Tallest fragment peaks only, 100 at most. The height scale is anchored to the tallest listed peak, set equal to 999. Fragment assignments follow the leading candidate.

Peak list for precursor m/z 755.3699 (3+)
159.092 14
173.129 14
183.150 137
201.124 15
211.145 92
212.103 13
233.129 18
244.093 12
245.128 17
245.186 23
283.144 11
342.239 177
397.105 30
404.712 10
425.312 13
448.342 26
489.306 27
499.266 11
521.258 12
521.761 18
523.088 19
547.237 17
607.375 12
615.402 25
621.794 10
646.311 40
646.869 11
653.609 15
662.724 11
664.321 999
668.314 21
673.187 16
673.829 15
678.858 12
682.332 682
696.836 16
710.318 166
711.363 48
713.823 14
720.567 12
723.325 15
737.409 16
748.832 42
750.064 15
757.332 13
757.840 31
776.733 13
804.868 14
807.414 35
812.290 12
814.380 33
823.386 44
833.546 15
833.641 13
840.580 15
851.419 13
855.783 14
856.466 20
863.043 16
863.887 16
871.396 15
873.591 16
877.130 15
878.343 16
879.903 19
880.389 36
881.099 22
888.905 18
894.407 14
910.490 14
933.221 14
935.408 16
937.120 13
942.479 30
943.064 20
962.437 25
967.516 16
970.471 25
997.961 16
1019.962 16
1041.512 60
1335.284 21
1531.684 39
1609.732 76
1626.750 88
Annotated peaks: [(245.186, "y2"), (342.239, "y3"), (489.306, "y4"), (499.266, "b5"), (521.258, "b10++"), (713.823, "b14-H2O++"), (757.332, "b15-H2O++"), (757.840, "b15-NH3++"), (807.414, "b8"), (814.380, "b16-NH3++"), (879.903, "b17-NH3++"), (942.479, "a9"), (970.471, "b9"), (1041.512, "b10"), (1531.684, "b15"), (1626.750, "b16-H2O")]
Best match: SGPRTPNPYASDNSSLMFPIL
Estimated confidence: good, 90%
Next best: none close
Elemental formula: C100H154N26O32S
Theoretical neutral mass: 2263.0943 Da
Matched intensity: 16%
Protein match: Malectin (MLEC, Q14165)
Residues the ladder does not order: S1-T5, P6-P8, S11-S15, L16-M17

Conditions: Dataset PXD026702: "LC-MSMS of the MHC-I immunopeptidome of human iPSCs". The sample was taken from Homo sapiens. Digestion enzyme: none used. Data were collected on Q Exactive HF.